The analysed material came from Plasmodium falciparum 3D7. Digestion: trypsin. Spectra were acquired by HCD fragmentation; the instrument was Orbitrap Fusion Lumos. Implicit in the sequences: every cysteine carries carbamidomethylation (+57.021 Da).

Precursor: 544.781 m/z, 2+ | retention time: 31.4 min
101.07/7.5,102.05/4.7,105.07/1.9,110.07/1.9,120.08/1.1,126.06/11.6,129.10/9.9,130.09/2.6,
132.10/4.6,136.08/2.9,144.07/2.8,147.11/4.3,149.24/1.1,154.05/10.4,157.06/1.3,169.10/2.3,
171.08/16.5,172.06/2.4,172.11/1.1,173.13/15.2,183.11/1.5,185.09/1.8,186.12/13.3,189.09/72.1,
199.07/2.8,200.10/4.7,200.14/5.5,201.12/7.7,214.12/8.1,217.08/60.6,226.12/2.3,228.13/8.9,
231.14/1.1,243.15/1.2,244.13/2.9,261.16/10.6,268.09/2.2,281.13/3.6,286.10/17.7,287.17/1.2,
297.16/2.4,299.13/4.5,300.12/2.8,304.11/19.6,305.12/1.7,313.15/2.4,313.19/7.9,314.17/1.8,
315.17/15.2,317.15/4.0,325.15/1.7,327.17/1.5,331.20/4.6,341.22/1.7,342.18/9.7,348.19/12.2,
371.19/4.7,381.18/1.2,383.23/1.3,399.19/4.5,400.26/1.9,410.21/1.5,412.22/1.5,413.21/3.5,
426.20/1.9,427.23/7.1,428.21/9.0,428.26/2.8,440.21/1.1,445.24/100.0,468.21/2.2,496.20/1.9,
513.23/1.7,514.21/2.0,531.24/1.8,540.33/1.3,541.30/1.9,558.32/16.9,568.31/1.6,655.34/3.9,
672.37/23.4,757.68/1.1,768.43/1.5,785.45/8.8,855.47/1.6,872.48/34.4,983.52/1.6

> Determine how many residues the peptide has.
10 residues long.

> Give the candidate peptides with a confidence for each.
SESLNLPSNK
ID confidence: 0.99

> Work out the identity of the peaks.
445.24: y4
189.09: a2
217.08: b2
872.48: y8
672.37: y6
304.11: b3
286.10: b3-H2O
558.32: y5
173.13: internal SL-CO
315.17: internal SLN
348.19: y3
261.16: y2
129.10: y1-H2O
428.21: y4-NH3
228.13: internal LN
785.45: y7
201.12: internal SL
427.23: y4-H2O
200.14: internal LN-CO
102.05: imm. E
299.13: internal PSN
399.19: b4-H2O
147.11: y1
655.34: y6-NH3
281.13: internal PSN-H2O
244.13: y2-NH3
199.07: b2-H2O
130.09: y1-NH3
297.16: internal SLN-H2O
541.30: y5-NH3
531.24: b5
185.09: internal PS
341.22: internal LNL
513.23: b5-H2O
983.52: y9-H2O
768.43: y7-NH3
183.11: internal SL-H2O
243.15: y2-H2O